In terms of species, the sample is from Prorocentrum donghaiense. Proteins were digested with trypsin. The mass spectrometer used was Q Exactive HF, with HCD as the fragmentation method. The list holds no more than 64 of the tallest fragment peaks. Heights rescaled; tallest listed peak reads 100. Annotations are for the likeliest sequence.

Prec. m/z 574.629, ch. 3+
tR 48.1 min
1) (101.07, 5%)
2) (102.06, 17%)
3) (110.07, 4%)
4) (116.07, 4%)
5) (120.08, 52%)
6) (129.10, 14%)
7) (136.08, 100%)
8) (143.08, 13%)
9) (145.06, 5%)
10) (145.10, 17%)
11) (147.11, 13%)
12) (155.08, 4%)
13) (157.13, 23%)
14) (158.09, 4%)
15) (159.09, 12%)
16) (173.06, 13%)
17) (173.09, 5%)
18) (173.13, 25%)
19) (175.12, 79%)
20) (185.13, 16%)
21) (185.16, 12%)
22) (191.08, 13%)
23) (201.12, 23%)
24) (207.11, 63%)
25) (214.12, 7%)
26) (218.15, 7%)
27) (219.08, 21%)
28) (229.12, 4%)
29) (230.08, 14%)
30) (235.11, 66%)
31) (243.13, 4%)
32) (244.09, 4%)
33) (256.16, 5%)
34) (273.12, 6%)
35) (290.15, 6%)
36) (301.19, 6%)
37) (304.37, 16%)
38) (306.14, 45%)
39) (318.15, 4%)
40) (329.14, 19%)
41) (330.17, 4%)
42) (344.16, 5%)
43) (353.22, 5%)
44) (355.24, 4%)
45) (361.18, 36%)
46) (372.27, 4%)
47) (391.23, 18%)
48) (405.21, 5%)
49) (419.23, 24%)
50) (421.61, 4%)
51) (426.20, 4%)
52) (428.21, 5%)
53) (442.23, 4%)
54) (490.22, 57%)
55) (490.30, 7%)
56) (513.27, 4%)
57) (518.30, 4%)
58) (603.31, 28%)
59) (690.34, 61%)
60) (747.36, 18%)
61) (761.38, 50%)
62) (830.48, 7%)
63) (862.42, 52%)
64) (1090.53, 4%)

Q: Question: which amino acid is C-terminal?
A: Arginine (R)

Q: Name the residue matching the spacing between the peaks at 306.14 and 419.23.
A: It works out to 113.09, which fits leucine or isoleucine (L/I) (residue mass 113.08).

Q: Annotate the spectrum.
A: y_1 = 175.12, y_2 = 290.15, y_3 = 361.18, y_4 = 490.22, y_5 = 603.31, y_6 = 690.34, y_7 = 761.38, y_8 = 862.42, y_10 = 1090.53, b_2 = 235.11, b_3 = 306.14, b_4 = 419.23, b_5 = 518.30, b_7 = 747.36, y_1-NH3 = 158.09, y_2-NH3 = 273.12, y_3-NH3 = 344.16, a_2 = 207.11, a_4 = 391.23, int(AA) = 143.08, int(TA-CO) = 145.10, int(TA-H2O) = 155.08, int(AI-CO) = 157.13, int(TA) = 173.09, int(SI-CO) = 173.13, int(AI) = 185.13, int(SI) = 201.12, int(VN) = 214.12, int(DL) = 229.12, int(ND) = 230.08, int(IE) = 243.13, int(AAI) = 256.16, int(VND) = 329.14, int(AAIV) = 355.24, int(IVND) = 442.23, imm. E = 102.06, imm. Y = 136.08

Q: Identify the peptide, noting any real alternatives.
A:
1. YAAIVNDLTASIEADR (confidence 0.99)

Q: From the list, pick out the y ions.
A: y1, y2, y3, y4, y5, y6, y7, y8 and y10.